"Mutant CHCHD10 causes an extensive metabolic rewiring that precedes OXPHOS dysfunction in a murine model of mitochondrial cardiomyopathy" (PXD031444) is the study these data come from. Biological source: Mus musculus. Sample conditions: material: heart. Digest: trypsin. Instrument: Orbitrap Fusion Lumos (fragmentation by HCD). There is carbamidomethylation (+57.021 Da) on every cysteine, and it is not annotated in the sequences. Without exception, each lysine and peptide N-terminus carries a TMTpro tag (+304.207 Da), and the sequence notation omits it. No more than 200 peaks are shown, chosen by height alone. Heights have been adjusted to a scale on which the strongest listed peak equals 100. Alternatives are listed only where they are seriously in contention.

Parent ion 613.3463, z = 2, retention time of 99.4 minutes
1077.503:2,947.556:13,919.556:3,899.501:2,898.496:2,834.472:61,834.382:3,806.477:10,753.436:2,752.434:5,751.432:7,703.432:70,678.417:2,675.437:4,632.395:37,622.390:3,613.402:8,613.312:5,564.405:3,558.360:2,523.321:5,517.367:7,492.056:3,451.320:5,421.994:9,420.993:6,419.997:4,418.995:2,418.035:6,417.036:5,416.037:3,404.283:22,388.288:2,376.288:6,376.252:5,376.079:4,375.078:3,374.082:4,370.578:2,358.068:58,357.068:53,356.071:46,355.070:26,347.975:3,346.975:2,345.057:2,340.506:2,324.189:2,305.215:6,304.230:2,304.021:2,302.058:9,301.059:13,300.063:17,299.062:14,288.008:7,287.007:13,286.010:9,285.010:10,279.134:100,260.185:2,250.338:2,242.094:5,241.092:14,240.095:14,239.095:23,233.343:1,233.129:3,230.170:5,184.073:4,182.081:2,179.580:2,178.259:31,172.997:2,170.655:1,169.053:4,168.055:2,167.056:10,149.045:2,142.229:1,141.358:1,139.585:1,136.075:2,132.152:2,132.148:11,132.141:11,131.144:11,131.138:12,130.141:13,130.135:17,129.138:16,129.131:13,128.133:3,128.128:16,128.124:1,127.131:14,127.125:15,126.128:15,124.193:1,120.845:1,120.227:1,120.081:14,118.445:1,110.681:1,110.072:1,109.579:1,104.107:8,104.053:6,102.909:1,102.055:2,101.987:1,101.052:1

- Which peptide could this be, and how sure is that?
  VLDAMLPY
Probability correct: 99%

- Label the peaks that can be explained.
  279.134	y2
703.432	b4
834.472	b5
632.395	b3
404.283	b1
130.135	tag reporter
128.128	tag reporter
129.138	tag reporter
126.128	tag reporter
127.125	tag reporter
127.131	tag reporter
130.141	tag reporter
947.556	b6
129.131	tag reporter
131.138	tag reporter
131.144	tag reporter
132.141	tag reporter
132.148	tag reporter
806.477	a5
517.367	b2
305.215	cleaved tag
104.053	M immonium
376.288	a1
675.437	a4
919.556	a6
128.133	tag reporter
132.152	tag reporter
136.075	Y immonium
182.081	y1
128.124	tag reporter

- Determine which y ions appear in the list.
  y1 and y2.

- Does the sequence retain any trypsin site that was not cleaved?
  It has none.

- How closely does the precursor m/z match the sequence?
  The calculated m/z is 613.3447, so the error is +2.6 ppm.